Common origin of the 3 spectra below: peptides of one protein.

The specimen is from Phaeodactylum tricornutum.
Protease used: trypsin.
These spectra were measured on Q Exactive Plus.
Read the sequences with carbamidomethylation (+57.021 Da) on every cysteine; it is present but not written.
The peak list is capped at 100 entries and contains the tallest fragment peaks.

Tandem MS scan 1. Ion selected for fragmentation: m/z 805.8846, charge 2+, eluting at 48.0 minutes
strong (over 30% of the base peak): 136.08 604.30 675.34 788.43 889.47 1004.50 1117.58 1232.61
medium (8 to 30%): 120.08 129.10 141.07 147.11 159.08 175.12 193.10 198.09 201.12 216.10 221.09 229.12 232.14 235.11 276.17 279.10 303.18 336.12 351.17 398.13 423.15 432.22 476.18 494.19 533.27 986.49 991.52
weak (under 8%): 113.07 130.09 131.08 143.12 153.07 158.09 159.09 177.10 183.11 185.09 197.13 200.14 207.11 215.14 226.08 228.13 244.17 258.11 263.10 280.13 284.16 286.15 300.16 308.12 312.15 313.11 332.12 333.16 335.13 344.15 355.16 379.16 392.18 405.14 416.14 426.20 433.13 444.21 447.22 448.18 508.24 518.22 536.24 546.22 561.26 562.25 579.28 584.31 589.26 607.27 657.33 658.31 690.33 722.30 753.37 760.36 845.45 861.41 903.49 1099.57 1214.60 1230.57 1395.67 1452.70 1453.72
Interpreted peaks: y1+ +R at 175.12; y2+ +G at 232.14; y3+ +A at 303.18; y4+ +E at 432.22; y5+ +T at 533.27; y6+ +A at 604.30; y7+ +A at 675.34; y8+ +I at 788.43; y9+ +T at 889.47; y10+ +D at 1004.50; y11+ +L at 1117.58; y12+ +D at 1232.61; y13+ +Y at 1395.67; y14+ +G at 1452.70; b2+ +AS at 159.08; b3+ +G at 216.10; b4+ +Y at 379.16; b5+ +D at 494.19; b6+ +L at 607.27; b7+ +D at 722.30; y1-NH3+ at 158.09; y3-NH3+ at 286.15; y7-H2O+ at 657.33; y7-NH3+ at 658.31; y10-H2O+ at 986.49; y11-H2O+ at 1099.57; y12-H2O+ at 1214.60; b2-H2O+ at 141.07; b3-H2O+ at 198.09; b5-H2O+ at 476.18; b6-H2O+ at 589.26; a2+ at 131.08; a4+ at 351.17; a6+ at 579.28; int(GY-CO) at 193.10; int(TI-H2O) at 197.13; int(DL-CO) at 201.12; int(TI) at 215.14; int(GY) at 221.09; int(DL) at 229.12; int(EAG) at 258.11; int(YD) at 279.10; int(SGY) at 308.12; int(GYD) at 336.12; int(DLD) at 344.15; int(YDL) at 392.18; int(SGYD) at 423.15; imm(Y) at 136.08
Sequence: ASGYDLDTIAATEAGR
Confidence: 0.99

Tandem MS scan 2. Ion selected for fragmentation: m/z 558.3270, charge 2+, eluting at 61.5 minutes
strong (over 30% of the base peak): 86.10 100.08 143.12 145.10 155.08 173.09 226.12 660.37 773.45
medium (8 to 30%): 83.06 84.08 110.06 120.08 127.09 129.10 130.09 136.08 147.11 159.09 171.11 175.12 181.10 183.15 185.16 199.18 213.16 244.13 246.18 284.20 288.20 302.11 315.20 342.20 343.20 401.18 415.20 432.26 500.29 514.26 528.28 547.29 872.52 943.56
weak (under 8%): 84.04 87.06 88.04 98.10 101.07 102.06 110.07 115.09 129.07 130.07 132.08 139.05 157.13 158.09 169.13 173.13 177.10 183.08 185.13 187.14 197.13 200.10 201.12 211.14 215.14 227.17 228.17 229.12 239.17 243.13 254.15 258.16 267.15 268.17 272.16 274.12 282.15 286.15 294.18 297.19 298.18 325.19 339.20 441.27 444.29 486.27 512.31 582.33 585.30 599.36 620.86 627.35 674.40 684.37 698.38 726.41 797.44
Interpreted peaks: y1+ +K at 147.11; y2+ +V at 246.18; y3+ +W at 432.26; y4+ +D at 547.29; y5+ +L at 660.37; y6+ +L at 773.45; y7+ +V at 872.52; y8+ +A at 943.56; b2+ +AT at 173.09; b3+ +A at 244.13; b4+ +V at 343.20; y1-H2O+ at 129.10; y1-NH3+ at 130.09; y2-H2O+ at 228.17; b2-H2O+ at 155.08; b3-H2O+ at 226.12; b4-H2O+ at 325.19; a2+ at 145.10; a4+ at 315.20; int(AV-CO) at 143.12; int(AV) at 171.11; int(VL-CO) at 185.16; int(LL-CO) at 199.18; int(LD-CO) at 201.12; int(VL) at 213.16; int(LL) at 227.17; int(LD) at 229.12; int(TAV-H2O) at 254.15; int(WV-CO) at 258.16; int(TAV) at 272.16; int(DW-CO) at 274.12; int(AVL) at 284.20; int(WV) at 286.15; int(DW) at 302.11; int(LLD) at 342.20; int(DWV) at 401.18; int(LDW) at 415.20; int(VLLD) at 441.27; int(LDWV) at 514.26; int(LLDW) at 528.28; imm(K-NH3) at 84.08; imm(L/I) at 86.10; imm(D) at 88.04; imm(W) at 159.09
Sequence: ATAVLLDWVK
Confidence: 0.99

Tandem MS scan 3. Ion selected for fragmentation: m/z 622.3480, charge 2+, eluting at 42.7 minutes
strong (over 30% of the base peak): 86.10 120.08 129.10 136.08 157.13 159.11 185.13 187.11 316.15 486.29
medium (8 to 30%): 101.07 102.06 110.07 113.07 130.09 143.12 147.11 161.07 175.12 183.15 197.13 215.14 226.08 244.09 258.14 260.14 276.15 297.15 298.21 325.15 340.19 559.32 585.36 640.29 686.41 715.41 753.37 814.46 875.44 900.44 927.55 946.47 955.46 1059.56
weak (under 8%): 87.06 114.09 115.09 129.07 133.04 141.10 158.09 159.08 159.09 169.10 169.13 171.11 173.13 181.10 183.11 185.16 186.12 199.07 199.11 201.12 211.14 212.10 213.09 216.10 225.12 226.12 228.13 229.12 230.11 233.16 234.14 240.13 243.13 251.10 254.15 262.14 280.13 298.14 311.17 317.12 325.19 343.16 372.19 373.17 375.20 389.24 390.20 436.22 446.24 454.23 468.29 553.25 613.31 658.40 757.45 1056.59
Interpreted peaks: y1+ +R at 175.12; y3+ +AE at 375.20; y4+ +A at 446.24; y5+ +I at 559.32; y7+ +GV at 715.41; y8+ +C at 875.44; y9+ +A at 946.47; y10+ +L at 1059.56; b2+ +AI at 185.13; b3+ +L at 298.21; y1-NH3+ at 158.09; a2+ at 157.13; imm(L/I) at 86.10; imm(E) at 102.06; imm(C(cam)) at 133.04
Sequence: AILACGVIAAER
Confidence: 0.98
Further peaks fit a co-eluting peptide: SVELGATVPLEK, charge 2, m/z 621.85; its peaks: y1+ at 147.11; b2+ at 187.11; y2+ at 276.15; b3+ at 316.15; y3+ at 389.24; y4+ at 486.29; y5+ at 585.36; y6+ at 686.41; y7+ at 757.45; y8+ at 814.46; y9+ at 927.55; y10+ at 1056.59

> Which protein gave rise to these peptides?
Pentacotripeptide-repeat region of PRORP domain-containing protein (PTTT1_LOCUS33289, A0A8J9X487).

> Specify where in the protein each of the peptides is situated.
ASGYDLDTIAATEAGR (208-223), AILACGVIAAER (224-235), ATAVLLDWVK (330-339).

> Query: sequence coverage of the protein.
38/604 residues (6%).